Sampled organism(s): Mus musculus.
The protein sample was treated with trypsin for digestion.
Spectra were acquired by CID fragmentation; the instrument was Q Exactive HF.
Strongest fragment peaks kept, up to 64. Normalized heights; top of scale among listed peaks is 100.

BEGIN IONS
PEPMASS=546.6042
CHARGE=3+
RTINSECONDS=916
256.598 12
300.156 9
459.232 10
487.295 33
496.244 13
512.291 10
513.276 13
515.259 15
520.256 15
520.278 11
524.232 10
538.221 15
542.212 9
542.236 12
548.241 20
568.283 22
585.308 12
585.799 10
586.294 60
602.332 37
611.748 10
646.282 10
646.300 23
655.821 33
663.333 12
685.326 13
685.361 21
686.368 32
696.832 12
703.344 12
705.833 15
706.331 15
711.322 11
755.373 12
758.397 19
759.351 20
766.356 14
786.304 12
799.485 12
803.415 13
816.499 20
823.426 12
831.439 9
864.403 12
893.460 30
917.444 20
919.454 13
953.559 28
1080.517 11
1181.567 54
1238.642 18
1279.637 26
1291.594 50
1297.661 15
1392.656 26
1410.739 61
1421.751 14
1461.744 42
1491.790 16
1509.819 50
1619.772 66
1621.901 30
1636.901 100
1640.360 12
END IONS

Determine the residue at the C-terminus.
That is arginine (R).

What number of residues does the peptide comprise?
Peptide length = 13 residues.

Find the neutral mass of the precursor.
The value is 1636.791 Da, the product of (m/z − 1.00728) and 3.

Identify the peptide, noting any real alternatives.
QVTQTYWEDKPSR [99%]

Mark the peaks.
m/z 1181.567: y9
m/z 1291.594: y10-H2O
m/z 602.332: y5
m/z 487.295: y4
m/z 1392.656: y11-H2O
m/z 646.300: y10-H2O++
m/z 917.444: y7
m/z 706.331: y11++ isotope
m/z 705.833: y11++
m/z 696.832: y11-H2O++
m/z 755.373: y12++
m/z 703.344: b6-H2O
m/z 585.308: y5-NH3
m/z 1080.517: y8
m/z 459.232: y7++

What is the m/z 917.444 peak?
m/z 917.444 is assigned as y7, that is, the last 7 residues (WEDKPSR), charge 1+.

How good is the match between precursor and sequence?
Compared with the calculated m/z (546.6021), the error amounts to +3.8 ppm.

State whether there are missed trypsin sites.
No site was missed.